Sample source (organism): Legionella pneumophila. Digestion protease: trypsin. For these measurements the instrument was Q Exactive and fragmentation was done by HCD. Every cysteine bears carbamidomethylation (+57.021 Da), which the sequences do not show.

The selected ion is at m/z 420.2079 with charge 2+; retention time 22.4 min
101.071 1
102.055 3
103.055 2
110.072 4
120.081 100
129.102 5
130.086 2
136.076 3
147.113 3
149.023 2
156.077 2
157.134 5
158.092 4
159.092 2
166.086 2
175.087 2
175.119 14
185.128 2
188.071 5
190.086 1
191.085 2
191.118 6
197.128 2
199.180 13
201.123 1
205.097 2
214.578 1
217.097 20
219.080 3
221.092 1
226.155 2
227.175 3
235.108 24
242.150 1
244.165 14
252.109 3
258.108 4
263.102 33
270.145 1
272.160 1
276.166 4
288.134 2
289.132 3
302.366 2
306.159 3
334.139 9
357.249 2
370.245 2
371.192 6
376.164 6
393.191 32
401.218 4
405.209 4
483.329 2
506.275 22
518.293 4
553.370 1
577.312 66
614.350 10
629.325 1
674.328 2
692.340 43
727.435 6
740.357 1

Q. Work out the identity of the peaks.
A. 120.08 = imm(F), 157.13 = internal-AI-CO, 158.09 = y1-NH3, 175.12 = y1, 185.13 = internal-AI, 191.09 = internal-SM-CO, 201.12 = internal-IS, 219.08 = internal-SM, 235.11 = a2, 263.10 = b2, 272.16 = internal-AIS, 289.13 = y2-NH3, 306.16 = y2, 334.14 = b3, 376.16 = y3-NH3, 393.19 = y3, 506.28 = y4, 577.31 = y5, 674.33 = y6-H2O, 692.34 = y6

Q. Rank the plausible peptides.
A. FDAISMR 99%

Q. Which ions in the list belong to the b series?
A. b2 and b3.

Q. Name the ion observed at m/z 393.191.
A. At m/z 393.191: y3, corresponding to the last 3 residues (SMR), charge 1+.

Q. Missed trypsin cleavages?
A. Zero.

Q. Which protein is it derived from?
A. Energy-dependent translational throttle protein EttA (ettA, A0A378K2R6), residues 104 to 110 (other genes whose proteins hold it: 1).